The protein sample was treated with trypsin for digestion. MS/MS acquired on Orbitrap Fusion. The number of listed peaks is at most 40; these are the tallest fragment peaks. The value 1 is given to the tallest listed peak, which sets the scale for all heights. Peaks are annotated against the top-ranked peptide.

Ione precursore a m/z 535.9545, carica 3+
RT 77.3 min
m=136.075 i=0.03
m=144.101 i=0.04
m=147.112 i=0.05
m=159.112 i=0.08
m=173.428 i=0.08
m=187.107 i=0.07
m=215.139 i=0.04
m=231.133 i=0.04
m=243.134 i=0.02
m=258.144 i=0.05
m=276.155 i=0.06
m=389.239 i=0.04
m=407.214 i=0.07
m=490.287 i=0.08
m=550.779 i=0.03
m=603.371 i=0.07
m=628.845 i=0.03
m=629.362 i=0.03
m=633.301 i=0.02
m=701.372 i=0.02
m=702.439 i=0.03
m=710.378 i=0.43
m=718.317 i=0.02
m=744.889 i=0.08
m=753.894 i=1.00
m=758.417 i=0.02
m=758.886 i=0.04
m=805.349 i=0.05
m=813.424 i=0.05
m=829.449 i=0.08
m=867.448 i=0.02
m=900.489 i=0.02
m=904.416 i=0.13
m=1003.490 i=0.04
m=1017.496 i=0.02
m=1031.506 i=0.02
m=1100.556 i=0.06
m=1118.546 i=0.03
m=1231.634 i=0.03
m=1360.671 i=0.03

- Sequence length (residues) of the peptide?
  Its length is 14 residues.

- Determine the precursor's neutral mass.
  1604.842 Da, the result of (m/z minus 1.00728) times 3.

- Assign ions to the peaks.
  147.112 y1
276.155 y2
389.239 y3
490.287 y4
603.371 y5
702.439 y6
628.845 y11^2+
710.378 y12^2+
753.894 y13^2+
187.107 b2
904.416 b8
1003.490 b9
258.144 y2-H2O
701.372 y12-H2O^2+
744.889 y13-H2O^2+
159.112 a2
215.139 internal-LT
243.134 internal-IE
136.075 Y immonium

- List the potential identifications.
  VSYRPEGDVLTIEK
P(correct): 99%

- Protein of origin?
  Thiamine-binding protein (ABID13_002638, A0A3E2VE75, Enterocloster citroniae), residues 78 to 91.

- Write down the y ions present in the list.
  y1, y2, y3, y4, y5, y6, y11, y12 and y13.